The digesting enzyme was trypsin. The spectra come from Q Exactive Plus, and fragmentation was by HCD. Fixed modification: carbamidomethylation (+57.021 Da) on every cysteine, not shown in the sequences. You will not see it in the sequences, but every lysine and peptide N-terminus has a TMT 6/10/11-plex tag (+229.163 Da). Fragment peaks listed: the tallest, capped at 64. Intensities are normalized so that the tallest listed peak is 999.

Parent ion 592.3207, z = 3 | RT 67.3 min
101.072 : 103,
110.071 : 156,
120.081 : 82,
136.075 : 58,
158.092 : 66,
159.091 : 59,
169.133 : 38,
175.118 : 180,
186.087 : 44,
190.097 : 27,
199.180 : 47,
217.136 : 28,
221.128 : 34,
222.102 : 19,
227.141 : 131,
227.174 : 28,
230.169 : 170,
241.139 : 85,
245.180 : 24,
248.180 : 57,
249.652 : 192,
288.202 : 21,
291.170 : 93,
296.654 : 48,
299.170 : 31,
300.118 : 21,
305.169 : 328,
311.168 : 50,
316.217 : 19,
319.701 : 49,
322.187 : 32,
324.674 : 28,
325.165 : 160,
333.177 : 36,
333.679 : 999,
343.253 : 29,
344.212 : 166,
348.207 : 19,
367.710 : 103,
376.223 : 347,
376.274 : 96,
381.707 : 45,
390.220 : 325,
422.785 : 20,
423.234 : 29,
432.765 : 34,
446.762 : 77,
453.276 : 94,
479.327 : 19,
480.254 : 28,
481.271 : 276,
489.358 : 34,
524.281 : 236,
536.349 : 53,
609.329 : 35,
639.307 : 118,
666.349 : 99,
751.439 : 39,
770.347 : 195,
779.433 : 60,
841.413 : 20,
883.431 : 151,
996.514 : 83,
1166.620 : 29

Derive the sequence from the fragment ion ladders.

At charge 3+, a precursor m/z of 592.3207 gives a neutral mass of 1773.940 Da.

y-ion series, C-terminus onward, starting at 19.018 (water plus a proton):
y1 175.118: +156.100 = R
y2 322.187: +147.069 = F
y3 423.234: +101.047 = T
y4 524.281: +101.047 = T
y5 639.307: +115.026 = D
y6 770.347: +131.040 = M
y7 883.431: +113.084 = L/I
y8 996.514: +113.083 = L/I
y10 1166.620: +170.106 = a gap that fits A + V, or G + L/I (order open)
Last y ion to MH+: 608.33 = a gap of unknown composition

b series (read from the N-terminus; start 1.007, a proton):
b1 344.212: +343.205 = N with the terminal +229.16
b2 481.271: +137.059 = H
b3 609.329: +128.058 = Q
b4 666.349: +57.020 = G
b5 779.433: +113.084 = L/I

With a calculated mass of 1773.940 Da, NHQGLLLMDTTFR is the matched peptide. The steps do not tell L from I, so the letters chosen there are not shown by the ladders.

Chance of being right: 99%
Identified fragments: 101.072 -> imm Q; 110.071 -> imm H; 120.081 -> imm F; 158.092 -> y(1)-NH3; 175.118 -> y(1); 186.087 -> internal QG; 199.180 -> internal LL-CO; 227.174 -> internal LL; 230.169 -> tag ion; 241.139 -> b(2)++; 296.654 -> b(3)-NH3++; 299.170 -> internal QGL; 305.169 -> b(3)++; 316.217 -> a(1); 322.187 -> y(2); 324.674 -> b(4)-H2O++; 325.165 -> b(4)-NH3++; 333.679 -> b(4)++; 344.212 -> b(1); 381.707 -> b(5)-NH3++; 390.220 -> b(5)++; 423.234 -> y(3); 446.762 -> b(6)++; 453.276 -> a(2); 481.271 -> b(2); 524.281 -> y(4); 609.329 -> b(3); 639.307 -> y(5); 666.349 -> b(4); 751.439 -> a(5); 770.347 -> y(6); 779.433 -> b(5); 883.431 -> y(7); 996.514 -> y(8); 1166.620 -> y(10)